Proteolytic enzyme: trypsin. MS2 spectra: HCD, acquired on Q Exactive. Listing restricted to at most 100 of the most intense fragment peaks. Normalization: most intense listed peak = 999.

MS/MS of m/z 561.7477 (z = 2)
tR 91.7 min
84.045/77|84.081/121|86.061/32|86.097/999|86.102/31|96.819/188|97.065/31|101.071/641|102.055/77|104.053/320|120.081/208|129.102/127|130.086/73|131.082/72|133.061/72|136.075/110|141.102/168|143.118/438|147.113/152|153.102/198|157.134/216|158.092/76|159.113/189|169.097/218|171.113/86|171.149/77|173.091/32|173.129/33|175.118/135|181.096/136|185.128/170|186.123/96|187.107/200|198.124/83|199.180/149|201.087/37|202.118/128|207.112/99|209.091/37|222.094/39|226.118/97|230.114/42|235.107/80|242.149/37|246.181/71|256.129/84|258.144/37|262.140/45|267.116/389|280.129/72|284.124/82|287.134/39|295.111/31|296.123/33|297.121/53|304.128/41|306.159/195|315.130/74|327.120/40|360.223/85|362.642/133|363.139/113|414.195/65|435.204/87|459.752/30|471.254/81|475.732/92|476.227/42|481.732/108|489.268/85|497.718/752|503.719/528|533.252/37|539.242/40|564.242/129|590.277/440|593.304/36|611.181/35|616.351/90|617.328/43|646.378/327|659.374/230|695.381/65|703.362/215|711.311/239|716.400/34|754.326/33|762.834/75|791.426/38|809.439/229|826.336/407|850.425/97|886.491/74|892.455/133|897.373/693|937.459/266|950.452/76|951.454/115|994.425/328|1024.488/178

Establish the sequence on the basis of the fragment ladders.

From precursor m/z 561.7477 and charge 2+, the neutral mass comes to 1121.481 Da.

In the y series, reading runs from the C-terminus and begins at water plus a proton (19.018):
y1 175.118: +156.100 = R
y2 306.159: +131.041 = M
y3 435.204: +129.045 = E
y4 564.242: +129.038 = E
y5 711.311: +147.069 = F
y6 826.336: +115.025 = D
y7 897.373: +71.037 = A
y8 994.425: +97.052 = P
Gap from the last y ion to MH+: 128.06 = A with the terminal +57.02

It matches [Carbamidomethyl]-APADFEEMR, which is 1121.481 Da by calculation.

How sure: probable, 85%
Identified fragments: 175.118 is y1 | 306.159 is y2 | 435.204 is y3 | 564.242 is y4 | 711.311 is y5 | 826.336 is y6 | 897.373 is y7 | 994.425 is y8 | 497.718 is y8 2+ | 226.118 is b2 | 158.092 is y1-NH3 | 101.071 is a1 | 198.124 is a2 | 284.124 is int PAD | 84.045 is immonium E-H2O | 102.055 is immonium E | 104.053 is immonium M | 120.081 is immonium F